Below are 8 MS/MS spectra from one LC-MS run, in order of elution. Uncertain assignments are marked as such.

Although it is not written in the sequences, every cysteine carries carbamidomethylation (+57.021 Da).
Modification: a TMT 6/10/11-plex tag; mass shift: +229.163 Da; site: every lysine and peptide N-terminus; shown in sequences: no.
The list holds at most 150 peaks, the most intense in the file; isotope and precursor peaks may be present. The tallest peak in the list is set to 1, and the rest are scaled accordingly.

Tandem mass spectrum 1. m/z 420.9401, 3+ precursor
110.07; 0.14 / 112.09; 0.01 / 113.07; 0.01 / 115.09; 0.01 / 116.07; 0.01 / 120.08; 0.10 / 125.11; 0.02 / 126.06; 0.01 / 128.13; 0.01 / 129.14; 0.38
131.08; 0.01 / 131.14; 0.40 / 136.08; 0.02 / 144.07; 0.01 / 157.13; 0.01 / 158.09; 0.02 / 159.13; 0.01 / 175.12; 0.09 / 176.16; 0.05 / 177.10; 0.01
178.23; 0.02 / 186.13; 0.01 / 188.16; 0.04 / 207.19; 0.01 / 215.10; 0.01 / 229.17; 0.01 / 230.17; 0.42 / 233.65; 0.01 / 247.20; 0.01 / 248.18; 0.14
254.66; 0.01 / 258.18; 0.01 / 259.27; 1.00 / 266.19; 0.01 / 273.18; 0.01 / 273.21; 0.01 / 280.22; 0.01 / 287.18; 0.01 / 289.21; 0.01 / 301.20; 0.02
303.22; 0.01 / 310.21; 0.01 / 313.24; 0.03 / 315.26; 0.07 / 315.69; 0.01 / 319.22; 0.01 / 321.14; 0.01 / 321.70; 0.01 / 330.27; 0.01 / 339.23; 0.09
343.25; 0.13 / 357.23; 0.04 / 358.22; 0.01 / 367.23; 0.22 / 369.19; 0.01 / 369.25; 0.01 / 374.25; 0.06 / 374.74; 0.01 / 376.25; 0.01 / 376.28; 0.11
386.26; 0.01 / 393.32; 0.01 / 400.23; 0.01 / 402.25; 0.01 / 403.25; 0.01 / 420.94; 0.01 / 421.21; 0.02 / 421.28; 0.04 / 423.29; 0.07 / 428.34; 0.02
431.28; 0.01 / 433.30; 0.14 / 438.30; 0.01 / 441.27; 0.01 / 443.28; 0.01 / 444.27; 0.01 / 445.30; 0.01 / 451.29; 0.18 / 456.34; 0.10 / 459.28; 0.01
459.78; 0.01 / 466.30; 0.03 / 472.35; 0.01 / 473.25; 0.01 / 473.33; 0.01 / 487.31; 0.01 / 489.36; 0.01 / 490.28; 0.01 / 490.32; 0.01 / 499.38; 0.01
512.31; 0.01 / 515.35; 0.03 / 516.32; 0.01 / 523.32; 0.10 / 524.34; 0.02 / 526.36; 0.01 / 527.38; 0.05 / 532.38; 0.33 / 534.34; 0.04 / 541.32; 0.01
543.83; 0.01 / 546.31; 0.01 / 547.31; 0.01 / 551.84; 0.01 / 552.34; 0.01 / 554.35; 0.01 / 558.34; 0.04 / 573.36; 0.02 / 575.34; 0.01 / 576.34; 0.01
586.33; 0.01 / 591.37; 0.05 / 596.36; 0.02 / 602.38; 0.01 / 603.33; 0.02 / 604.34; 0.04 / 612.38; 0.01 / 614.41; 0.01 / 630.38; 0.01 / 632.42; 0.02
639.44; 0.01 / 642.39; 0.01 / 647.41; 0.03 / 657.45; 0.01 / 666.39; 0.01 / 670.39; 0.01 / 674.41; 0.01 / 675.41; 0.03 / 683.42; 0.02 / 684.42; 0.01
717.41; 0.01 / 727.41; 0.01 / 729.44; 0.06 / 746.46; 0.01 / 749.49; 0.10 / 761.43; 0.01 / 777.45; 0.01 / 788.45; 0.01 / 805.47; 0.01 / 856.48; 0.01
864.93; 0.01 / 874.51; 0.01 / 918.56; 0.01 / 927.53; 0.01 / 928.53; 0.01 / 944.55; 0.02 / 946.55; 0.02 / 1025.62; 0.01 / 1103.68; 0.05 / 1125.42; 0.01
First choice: IVAESRK [about even, 45%] or something unlisted [about even, 55%]
Assigned peaks:
230.17	tag ion
131.14	reporter ion
129.14	reporter ion
532.38	y2
343.25	b1
376.28	y1
315.26	a1
729.44	b5
515.35	y2-NH3
301.20	y3-H2O^2
420.94	p^3
112.09	Imm-R-NH3
128.13	reporter ion
310.21	y3^2
258.18	y2-NH3^2
459.78	y6^2
918.56	y6
443.28	b6^2

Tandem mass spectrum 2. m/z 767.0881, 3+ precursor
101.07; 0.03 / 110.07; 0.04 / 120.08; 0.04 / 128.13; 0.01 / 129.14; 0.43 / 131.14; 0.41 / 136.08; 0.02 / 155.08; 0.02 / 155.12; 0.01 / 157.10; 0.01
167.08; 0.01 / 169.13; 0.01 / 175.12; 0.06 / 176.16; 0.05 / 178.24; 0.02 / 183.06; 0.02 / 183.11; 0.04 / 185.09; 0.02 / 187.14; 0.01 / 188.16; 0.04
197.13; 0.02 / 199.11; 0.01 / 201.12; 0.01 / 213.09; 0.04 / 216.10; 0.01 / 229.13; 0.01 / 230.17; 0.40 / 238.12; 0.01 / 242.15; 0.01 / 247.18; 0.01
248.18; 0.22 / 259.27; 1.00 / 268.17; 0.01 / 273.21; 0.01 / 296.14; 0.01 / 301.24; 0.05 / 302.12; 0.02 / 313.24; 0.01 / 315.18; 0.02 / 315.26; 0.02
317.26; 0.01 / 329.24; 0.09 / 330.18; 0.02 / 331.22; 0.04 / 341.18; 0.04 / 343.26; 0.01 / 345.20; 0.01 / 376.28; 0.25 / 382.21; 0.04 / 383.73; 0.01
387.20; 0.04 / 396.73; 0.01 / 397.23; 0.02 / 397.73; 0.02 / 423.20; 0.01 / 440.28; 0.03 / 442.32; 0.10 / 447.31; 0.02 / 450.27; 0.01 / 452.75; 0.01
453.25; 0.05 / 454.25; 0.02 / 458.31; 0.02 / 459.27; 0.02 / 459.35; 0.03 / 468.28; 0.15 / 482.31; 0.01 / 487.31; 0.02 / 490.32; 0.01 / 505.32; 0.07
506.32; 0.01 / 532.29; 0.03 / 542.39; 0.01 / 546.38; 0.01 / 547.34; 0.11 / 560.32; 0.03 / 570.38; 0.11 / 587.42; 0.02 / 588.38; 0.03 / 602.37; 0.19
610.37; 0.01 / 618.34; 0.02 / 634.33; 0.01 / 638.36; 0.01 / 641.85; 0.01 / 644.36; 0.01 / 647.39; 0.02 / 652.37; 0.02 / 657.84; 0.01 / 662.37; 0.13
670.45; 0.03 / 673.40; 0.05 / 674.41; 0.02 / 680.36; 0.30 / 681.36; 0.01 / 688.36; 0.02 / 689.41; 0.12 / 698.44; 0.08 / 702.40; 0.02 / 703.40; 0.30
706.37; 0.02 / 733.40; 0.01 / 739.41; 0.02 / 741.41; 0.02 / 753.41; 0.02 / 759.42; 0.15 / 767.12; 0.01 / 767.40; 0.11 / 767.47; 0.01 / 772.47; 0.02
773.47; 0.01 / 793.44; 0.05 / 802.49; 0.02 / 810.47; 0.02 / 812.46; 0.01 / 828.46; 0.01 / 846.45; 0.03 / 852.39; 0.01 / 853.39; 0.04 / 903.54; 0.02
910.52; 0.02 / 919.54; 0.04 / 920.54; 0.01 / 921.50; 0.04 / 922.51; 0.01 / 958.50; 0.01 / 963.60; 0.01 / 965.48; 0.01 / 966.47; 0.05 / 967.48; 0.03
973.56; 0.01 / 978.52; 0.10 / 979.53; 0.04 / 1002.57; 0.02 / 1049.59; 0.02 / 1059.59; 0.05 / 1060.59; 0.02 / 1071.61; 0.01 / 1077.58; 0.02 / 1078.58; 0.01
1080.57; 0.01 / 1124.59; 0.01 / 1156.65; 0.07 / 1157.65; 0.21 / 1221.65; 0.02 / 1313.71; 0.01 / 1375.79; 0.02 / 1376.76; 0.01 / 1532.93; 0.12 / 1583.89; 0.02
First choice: VIQM(+15.99)ENDSQKFEK [more likely than not, 75%] or something unlisted [less likely, 25%]
Assigned peaks:
129.14	reporter ion
131.14	reporter ion
230.17	tag ion
376.28	y1
570.38	b3
442.32	b2
329.24	b1
505.32	y2
301.24	a1
120.08	Imm-F
101.07	Imm-Q
1583.89	b10-CH4SO
487.31	y2-H2O
128.13	reporter ion
542.39	a3
Another precursor seems to contribute: THPDLQGVPGM(+15.99)FVNTVALR [z=3] - y1 175.12, y4 458.31, b2 468.28, y6 673.40, b4 680.36, y7 772.47, b5 793.44, y8 919.54, b6 921.50, b7 978.52

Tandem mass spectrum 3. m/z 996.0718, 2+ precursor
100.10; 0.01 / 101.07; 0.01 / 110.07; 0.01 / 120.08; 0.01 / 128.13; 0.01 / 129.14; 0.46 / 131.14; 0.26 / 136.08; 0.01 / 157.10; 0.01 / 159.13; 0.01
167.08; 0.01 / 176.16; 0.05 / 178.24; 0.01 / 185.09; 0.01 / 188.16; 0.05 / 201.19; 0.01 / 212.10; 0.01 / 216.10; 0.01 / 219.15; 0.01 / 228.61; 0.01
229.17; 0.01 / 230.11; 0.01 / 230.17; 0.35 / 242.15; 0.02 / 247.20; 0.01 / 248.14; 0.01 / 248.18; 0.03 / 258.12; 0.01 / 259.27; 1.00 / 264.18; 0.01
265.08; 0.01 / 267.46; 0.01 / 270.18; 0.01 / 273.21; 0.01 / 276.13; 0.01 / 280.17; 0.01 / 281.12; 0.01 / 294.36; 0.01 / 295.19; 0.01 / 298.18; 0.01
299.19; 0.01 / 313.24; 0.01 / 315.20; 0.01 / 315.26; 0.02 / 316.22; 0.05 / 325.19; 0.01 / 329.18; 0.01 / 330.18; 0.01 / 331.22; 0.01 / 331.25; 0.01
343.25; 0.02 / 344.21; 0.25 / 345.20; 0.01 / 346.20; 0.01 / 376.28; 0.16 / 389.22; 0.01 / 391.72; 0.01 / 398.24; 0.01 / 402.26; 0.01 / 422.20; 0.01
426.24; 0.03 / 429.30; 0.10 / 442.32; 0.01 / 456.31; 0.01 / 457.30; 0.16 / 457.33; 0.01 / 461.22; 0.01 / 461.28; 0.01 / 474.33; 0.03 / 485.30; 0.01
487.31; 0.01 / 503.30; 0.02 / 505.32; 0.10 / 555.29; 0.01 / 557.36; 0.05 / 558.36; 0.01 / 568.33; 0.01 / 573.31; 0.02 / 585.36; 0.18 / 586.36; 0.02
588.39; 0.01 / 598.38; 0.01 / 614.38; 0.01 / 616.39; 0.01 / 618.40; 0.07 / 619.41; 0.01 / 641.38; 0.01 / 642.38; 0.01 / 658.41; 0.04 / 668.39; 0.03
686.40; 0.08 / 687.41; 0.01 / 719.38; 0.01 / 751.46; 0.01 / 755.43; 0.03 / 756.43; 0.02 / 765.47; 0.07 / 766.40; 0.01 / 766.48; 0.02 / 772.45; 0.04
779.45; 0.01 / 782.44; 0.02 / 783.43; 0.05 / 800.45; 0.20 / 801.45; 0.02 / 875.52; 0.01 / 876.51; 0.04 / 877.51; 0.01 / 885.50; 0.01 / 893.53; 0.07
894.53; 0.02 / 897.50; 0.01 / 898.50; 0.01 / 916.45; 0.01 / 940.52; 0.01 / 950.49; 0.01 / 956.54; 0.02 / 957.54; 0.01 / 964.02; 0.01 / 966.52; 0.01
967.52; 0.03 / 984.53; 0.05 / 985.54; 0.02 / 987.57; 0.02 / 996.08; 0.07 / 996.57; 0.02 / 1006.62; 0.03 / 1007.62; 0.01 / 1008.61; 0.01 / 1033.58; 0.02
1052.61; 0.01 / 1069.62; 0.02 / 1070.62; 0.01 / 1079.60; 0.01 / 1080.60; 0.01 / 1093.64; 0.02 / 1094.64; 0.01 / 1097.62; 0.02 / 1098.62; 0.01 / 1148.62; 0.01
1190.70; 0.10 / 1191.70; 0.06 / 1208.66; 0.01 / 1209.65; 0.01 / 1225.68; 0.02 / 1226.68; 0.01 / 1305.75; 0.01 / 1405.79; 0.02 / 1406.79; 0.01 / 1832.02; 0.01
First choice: unidentified

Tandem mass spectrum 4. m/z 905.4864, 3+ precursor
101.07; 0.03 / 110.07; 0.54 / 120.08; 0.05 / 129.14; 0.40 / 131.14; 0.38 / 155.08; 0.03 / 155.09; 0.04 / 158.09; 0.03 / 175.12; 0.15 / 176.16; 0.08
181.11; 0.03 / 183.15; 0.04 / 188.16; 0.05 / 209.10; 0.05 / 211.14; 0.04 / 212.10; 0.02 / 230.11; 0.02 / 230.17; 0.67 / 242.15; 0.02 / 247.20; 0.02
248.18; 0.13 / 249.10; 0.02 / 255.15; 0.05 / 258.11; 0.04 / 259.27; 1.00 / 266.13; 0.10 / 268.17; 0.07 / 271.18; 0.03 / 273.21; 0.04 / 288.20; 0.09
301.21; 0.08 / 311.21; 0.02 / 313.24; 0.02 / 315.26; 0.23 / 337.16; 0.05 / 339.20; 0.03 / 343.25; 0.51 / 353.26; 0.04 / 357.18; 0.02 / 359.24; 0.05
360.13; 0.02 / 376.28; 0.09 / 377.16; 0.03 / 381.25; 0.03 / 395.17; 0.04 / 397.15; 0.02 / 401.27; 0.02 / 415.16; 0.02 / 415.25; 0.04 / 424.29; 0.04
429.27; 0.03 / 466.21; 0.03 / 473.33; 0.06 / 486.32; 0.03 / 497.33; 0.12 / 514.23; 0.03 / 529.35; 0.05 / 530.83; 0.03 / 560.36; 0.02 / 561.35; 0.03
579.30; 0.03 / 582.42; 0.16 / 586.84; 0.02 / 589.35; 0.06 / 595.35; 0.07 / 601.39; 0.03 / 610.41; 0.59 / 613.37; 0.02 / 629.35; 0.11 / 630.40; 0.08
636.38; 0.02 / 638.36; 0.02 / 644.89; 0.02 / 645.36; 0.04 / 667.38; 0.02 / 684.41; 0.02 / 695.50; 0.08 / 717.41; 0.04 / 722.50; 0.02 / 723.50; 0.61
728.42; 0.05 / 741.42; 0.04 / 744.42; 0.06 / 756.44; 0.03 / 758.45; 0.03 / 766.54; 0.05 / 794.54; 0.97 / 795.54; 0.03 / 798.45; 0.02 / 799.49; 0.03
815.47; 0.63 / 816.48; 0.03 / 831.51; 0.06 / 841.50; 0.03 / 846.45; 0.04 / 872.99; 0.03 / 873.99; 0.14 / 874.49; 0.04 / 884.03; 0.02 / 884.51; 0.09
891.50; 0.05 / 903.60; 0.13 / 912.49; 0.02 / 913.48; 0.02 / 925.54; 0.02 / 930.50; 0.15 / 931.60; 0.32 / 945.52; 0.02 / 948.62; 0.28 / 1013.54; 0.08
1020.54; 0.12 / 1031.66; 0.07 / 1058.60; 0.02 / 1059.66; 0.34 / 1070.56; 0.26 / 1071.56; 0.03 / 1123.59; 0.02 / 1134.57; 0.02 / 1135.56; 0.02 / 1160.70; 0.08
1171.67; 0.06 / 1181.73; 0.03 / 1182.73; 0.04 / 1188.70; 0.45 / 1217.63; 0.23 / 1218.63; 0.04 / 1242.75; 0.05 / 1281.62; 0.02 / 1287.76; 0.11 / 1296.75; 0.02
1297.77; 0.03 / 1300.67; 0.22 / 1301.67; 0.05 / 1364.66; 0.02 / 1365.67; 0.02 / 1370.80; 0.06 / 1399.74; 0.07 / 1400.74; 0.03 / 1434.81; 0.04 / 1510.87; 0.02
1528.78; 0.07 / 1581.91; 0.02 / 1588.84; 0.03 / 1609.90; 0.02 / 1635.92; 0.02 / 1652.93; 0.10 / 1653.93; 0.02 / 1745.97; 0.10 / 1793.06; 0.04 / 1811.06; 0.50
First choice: no peptide assigned
Some peaks fit a peptide that may have been co-isolated: ANVDVLTLTATPIPR [z=2] - y1 175.12, b2 415.25, b4 629.35, b5 728.42, b6 841.50, y11 1181.73, y12 1296.75

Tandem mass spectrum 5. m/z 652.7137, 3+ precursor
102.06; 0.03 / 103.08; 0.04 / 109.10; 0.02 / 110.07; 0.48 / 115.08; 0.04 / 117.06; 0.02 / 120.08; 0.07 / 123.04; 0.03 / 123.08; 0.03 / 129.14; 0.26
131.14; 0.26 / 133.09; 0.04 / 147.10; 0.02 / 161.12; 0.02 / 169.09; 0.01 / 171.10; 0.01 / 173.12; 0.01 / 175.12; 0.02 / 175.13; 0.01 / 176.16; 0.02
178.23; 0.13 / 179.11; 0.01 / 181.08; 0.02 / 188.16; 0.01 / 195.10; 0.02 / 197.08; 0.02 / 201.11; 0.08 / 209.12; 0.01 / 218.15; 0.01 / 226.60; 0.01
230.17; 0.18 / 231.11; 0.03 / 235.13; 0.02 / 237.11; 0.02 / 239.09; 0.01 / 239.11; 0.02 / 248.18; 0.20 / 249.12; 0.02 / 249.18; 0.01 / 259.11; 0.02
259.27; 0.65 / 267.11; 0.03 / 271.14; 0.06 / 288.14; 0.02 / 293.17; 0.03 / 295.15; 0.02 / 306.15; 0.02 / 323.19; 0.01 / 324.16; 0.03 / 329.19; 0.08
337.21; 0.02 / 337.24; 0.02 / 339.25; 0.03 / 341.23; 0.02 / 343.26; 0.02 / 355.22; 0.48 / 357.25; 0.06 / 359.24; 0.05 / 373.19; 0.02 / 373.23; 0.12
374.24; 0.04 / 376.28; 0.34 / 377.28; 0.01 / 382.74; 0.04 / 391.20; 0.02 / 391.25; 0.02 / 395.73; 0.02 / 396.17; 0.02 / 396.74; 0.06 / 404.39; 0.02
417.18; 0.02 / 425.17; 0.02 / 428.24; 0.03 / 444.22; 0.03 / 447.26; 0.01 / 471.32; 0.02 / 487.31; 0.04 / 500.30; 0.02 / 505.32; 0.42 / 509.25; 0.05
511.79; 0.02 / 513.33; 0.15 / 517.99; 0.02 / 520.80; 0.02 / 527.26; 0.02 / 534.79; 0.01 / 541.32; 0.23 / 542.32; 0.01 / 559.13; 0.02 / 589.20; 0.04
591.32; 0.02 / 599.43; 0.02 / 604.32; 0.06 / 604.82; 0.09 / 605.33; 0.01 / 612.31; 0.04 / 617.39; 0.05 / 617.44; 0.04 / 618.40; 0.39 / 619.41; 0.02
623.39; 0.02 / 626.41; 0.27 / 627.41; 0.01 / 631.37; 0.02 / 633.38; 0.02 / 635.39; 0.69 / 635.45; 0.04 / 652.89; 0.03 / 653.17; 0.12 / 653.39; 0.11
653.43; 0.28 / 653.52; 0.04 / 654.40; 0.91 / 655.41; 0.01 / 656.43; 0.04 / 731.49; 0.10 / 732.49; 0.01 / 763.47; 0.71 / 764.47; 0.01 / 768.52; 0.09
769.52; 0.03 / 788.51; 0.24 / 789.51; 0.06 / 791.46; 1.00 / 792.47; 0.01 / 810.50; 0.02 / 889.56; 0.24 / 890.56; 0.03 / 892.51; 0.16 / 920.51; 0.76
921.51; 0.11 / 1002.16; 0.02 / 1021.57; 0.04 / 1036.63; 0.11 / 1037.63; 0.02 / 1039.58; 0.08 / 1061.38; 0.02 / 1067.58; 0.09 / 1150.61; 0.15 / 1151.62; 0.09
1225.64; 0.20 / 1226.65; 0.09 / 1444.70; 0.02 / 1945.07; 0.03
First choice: not identified

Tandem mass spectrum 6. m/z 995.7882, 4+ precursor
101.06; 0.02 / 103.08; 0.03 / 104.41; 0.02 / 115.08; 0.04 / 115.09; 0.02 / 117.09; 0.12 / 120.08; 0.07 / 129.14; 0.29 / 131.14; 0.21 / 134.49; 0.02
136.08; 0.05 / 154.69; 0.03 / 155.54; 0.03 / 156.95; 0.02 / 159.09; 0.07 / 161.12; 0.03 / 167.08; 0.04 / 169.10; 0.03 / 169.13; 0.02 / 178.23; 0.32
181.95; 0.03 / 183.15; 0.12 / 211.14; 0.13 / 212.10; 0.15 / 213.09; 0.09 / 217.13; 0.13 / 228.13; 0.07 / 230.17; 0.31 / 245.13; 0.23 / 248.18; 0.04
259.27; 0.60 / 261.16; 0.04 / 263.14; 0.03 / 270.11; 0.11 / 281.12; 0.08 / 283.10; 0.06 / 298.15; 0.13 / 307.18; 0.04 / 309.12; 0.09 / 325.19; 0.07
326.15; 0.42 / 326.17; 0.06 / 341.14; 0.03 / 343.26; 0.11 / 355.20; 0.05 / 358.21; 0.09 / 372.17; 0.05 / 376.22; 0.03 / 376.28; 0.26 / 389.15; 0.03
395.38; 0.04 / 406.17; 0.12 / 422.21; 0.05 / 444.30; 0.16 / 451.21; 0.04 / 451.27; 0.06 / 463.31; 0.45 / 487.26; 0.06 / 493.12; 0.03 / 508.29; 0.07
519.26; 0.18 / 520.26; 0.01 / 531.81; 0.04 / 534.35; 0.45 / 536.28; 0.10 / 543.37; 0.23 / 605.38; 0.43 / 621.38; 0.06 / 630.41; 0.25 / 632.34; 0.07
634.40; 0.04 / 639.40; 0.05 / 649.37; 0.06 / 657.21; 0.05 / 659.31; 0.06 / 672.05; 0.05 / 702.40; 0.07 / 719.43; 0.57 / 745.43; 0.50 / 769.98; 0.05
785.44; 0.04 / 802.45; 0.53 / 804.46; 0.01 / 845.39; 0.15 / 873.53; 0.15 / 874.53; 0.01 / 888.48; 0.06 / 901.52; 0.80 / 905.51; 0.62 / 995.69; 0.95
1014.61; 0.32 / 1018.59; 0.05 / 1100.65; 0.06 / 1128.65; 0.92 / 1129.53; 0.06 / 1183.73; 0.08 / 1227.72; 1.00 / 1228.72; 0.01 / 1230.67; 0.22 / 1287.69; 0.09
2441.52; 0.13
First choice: none found

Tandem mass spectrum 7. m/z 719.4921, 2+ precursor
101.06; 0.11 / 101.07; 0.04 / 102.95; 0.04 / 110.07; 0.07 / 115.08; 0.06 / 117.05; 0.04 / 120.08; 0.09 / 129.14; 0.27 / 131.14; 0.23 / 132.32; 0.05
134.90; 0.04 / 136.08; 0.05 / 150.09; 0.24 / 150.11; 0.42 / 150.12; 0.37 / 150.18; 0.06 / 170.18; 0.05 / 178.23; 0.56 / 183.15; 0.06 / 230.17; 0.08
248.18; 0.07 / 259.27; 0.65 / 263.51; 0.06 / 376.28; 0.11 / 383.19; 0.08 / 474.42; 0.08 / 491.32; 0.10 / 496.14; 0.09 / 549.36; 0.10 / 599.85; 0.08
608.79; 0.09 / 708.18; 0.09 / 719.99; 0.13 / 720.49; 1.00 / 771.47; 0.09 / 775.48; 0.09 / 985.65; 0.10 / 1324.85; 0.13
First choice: not identified

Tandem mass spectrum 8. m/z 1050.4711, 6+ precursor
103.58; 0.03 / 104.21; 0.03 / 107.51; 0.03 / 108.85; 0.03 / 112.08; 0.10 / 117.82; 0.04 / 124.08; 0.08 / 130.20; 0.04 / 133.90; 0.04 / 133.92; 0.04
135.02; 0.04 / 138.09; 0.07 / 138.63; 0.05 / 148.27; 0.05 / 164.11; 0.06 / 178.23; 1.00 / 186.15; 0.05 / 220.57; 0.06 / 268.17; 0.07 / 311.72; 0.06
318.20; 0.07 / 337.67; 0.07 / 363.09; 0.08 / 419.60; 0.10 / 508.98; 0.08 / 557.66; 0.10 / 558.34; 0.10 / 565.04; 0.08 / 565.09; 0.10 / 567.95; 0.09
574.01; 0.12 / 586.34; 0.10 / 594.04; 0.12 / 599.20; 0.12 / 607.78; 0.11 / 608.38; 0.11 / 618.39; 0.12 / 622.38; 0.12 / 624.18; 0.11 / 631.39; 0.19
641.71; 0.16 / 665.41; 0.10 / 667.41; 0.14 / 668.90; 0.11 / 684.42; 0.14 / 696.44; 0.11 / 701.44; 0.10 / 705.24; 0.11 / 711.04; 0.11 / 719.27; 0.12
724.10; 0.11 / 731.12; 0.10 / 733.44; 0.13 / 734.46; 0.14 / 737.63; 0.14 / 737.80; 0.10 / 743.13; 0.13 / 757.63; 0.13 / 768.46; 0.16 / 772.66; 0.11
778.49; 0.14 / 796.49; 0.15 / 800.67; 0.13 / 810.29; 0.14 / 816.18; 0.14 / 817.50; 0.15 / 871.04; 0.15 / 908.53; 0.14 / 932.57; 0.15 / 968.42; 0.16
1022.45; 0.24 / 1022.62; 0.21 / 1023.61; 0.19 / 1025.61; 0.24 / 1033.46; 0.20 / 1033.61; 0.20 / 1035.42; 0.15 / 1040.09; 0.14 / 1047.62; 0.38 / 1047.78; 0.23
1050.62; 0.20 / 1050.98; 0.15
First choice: none found

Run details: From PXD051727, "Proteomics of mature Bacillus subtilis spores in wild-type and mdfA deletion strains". Sample from Bacillus subtilis PY79. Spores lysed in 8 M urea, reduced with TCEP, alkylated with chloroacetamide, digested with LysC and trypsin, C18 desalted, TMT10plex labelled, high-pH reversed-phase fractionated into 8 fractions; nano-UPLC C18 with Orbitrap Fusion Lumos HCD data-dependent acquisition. The proteins underwent trypsin digestion.